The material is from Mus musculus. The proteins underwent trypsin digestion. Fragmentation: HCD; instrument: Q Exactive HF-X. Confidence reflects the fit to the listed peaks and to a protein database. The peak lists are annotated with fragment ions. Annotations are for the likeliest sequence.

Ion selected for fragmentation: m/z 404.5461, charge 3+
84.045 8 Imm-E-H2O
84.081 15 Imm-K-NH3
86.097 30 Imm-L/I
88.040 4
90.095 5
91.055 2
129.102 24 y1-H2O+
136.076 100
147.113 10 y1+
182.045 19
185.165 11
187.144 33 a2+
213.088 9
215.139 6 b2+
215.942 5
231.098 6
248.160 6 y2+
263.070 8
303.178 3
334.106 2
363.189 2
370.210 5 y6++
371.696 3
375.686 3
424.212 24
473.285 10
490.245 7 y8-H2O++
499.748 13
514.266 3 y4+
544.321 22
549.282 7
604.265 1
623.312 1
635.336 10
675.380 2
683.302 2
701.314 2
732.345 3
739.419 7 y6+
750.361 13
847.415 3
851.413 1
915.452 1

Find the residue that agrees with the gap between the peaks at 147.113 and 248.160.
It works out to 101.047, which fits threonine (T) (residue mass 101.048).

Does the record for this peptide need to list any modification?
Nope.

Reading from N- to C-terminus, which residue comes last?
It is lysine (K).

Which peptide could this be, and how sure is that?
TLEEPKHETK (confidence 98%)